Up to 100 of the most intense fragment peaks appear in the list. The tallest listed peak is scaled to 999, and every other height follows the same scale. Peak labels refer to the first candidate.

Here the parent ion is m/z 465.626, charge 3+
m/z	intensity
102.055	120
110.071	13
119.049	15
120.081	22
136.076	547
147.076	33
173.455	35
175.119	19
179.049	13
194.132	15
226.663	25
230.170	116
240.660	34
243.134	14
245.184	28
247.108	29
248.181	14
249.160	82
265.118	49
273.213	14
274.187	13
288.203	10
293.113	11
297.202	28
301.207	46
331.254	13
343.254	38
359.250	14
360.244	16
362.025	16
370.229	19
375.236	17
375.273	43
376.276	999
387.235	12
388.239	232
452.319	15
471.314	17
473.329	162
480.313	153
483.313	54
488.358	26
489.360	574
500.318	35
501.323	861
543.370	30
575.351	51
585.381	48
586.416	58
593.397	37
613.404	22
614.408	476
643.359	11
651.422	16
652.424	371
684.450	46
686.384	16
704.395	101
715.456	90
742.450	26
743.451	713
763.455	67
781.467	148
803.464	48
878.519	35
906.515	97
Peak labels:
* 376.276 = y1
* 489.360 = y2
* 245.184 = y2++
* 652.424 = y3
* 781.467 = y4
* 301.207 = b1
* 388.239 = b2
* 501.323 = b3
* 614.408 = b4
* 743.451 = b5
* 906.515 = b6
* 359.250 = y1-NH3
* 763.455 = y4-H2O
* 370.229 = b2-H2O
* 483.313 = b3-H2O
* 273.213 = a1
* 360.244 = a2
* 473.329 = a3
* 586.416 = a4
* 715.456 = a5
* 878.519 = a6
* 243.134 = internal-IE
* 265.118 = internal-EY-CO
* 293.113 = internal-EY
* 102.055 = imm(E)
* 136.076 = imm(Y)
* 230.170 = cleaved tag
Call: [+229.1629]-ASLIEYIK[+229.1629] 99%
PTMs: a TMT 6/10/11-plex tag on the N-terminus and a TMT 6/10/11-plex tag on K8 | Calculated mass: 1393.8586 Da | Organism: Homo sapiens | Order not shown by the fragments: none
Probable second peptide in the scan: [+229.1629]-LHLVESLLSR [z=3] - y1 175.119, y3 375.236, b2 480.313, y5 575.351, b3 593.397, y6 704.395, y7 803.464

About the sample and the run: Origin (species): Homo sapiens. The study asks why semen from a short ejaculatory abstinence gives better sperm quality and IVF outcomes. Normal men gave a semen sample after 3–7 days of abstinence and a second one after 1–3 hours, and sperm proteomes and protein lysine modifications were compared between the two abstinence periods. Sample conditions: material: sperm from semen; clinical group: normal. Protein digestion was performed with trypsin. Setup: Orbitrap Fusion, HCD.